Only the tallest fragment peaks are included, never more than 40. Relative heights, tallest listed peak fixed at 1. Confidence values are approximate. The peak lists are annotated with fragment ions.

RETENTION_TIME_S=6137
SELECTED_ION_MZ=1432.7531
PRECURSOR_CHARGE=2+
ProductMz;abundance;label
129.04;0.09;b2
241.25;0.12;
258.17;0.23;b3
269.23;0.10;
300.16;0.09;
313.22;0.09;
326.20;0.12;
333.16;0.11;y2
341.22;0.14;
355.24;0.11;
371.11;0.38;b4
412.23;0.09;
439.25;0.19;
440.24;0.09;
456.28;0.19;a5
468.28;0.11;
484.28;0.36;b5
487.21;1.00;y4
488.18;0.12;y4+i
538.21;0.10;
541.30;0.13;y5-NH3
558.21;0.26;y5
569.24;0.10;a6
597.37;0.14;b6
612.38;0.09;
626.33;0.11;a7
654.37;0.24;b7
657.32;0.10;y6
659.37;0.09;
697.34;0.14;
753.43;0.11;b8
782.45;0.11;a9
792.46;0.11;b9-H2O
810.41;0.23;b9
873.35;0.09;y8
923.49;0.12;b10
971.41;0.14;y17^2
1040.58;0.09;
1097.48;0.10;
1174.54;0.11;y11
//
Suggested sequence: AGELLLGVGIPLEQHYGLMSEVAPGWK
Estimated probability: 0.99
Chemical formula: C132H206N32O37S
Error: -0.9 ppm
Explained intensity: 71%
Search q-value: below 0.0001
Order not shown by the fragments: A1-G2, P11-Y16, G17-M19, S20-E21, P24-G25, W26-K27

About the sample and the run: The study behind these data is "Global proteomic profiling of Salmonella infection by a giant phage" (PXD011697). Species: Salmonella phage SPN3US. Sample details: material: cells; medium: M9CA medium with glucose. The enzyme used for digestion was trypsin. The measurements were made on Orbitrap Fusion Lumos. Fragment masses are of low resolution, good to about 0.5 m/z.